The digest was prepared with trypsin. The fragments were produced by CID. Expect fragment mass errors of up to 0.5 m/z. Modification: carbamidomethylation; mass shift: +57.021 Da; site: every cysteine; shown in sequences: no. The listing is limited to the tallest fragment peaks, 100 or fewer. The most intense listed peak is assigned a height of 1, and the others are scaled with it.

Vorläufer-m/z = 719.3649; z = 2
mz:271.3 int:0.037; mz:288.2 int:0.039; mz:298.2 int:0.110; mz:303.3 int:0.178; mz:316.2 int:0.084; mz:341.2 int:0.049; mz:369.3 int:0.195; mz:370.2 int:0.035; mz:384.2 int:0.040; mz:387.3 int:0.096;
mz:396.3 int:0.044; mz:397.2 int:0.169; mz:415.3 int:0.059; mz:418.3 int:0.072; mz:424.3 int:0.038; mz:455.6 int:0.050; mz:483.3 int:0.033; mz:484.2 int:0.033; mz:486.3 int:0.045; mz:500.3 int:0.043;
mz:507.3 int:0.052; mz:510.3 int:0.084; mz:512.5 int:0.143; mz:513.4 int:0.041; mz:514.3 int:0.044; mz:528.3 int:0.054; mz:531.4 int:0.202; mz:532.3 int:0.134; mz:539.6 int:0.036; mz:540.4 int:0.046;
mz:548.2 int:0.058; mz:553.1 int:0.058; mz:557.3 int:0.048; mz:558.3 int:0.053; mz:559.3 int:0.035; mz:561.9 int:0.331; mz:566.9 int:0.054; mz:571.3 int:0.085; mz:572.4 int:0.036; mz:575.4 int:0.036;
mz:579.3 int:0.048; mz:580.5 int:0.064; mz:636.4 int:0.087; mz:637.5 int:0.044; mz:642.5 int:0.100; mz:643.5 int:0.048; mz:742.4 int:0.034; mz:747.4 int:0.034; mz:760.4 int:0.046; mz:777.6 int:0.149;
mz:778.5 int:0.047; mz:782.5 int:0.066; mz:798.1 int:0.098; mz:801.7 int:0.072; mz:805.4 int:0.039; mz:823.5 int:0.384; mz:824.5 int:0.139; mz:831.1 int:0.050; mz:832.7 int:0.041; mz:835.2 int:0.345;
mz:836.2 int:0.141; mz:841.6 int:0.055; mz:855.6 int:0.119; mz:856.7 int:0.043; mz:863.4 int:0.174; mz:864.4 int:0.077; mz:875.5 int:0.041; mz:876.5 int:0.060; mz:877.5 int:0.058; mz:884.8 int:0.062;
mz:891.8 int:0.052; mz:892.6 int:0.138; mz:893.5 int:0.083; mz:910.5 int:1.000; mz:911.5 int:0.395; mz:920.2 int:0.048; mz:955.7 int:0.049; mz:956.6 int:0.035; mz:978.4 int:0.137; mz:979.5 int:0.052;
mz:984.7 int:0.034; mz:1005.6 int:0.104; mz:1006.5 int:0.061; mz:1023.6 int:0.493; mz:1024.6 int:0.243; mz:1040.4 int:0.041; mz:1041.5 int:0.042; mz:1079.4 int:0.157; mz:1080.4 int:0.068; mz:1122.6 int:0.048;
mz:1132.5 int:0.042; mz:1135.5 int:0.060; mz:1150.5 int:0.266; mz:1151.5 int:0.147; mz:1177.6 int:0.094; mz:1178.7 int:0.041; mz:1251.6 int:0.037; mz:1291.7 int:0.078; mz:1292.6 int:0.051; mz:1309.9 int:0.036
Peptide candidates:
* EADVLSYEIDRK, near certain, 99%
Modified residues: none | Molecular formula: C62H100N16O23 | Calculated mass: 1436.7147 Da | Share of listed intensity explained: 47% | Bond coverage: 7 of 11 | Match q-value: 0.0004 | Protein: DUF3108 domain-containing protein (Bd2103, Q6MLB1) | Protein positions: 89-100 | Organism: Bdellovibrio bacteriovorus | Observed mass: 1436.715 Da
What each peak is:
* 298.2 = b3-H2O
* 303.3 = y2
* 316.2 = b3
* 397.2 = b4-H2O
* 415.3 = b4
* 418.3 = y3
* 500.3 = a5
* 510.3 = b5-H2O
* 512.5 = y8++
* 514.3 = y4-NH3
* 528.3 = b5
* 531.4 = y4
* 561.9 = y9++
* 642.5 = y5-H2O
* 643.5 = y5-H2O isotope
* 760.4 = b7-H2O
* 805.4 = y6-H2O
* 823.5 = y6
* 824.5 = y6 isotope
* 910.5 = y7
* 911.5 = y7 isotope
* 1005.6 = y8-H2O
* 1023.6 = y8
* 1024.6 = y8 isotope
* 1122.6 = y9
* 1135.5 = b10